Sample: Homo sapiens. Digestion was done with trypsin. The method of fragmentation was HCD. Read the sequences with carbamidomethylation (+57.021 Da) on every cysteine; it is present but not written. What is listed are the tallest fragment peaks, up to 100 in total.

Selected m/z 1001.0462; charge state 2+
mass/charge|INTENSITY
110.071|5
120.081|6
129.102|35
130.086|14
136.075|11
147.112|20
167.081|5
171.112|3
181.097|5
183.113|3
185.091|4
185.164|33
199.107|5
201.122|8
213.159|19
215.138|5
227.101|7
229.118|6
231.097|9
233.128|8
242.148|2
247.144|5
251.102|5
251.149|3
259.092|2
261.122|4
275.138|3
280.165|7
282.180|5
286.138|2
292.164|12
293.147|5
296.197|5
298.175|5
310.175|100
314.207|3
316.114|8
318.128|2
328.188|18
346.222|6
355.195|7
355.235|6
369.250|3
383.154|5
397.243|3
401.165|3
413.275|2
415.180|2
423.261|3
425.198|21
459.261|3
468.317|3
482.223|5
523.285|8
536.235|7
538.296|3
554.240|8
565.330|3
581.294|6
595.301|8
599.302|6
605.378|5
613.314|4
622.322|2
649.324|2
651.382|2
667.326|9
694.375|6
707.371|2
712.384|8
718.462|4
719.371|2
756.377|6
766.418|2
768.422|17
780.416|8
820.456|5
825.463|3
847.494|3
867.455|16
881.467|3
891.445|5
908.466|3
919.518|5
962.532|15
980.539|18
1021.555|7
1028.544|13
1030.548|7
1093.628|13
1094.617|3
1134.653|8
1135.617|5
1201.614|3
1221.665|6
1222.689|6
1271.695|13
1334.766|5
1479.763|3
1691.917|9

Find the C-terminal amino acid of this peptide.
Lysine [K].

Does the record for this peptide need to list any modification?
Yes, it carries deamidation on N15.

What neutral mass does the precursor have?
Mass (neutral) 2000.078 Da, computed as (m/z − 1.00728) × 2.

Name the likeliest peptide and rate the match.
* VITESTVHLIQLLEN(deam)YK, 0.99

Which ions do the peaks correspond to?
310.175 → y2
129.102 → y1-H2O
185.164 → a2
425.198 → y3
147.112 → y1
213.159 → b2
980.539 → b9
867.455 → b8
962.532 → b9-H2O
130.086 → y1-NH3
1271.695 → y10
1093.628 → b10
292.164 → y2-H2O
136.075 → imm Y
1691.917 → b15
667.326 → y5
231.097 → TE internal
554.240 → y4
712.384 → b7-H2O
780.416 → y6
201.122 → TV internal
1021.555 → y8
536.235 → y4-H2O
1221.665 → b11
355.235 → LIQ internal
293.147 → y2-NH3
110.071 → imm H
1334.766 → b12
891.445 → y7-NH3
296.197 → b3-H2O
215.138 → IT internal
613.314 → b6-H2O
251.149 → HL internal
468.317 → LIQL internal
908.466 → y7
314.207 → b3
183.113 → TV-H2O internal
318.128 → TES internal
649.324 → y5-H2O
242.148 → IQ internal

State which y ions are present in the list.
y1, y2, y3, y4, y5, y6, y7, y8 and y10.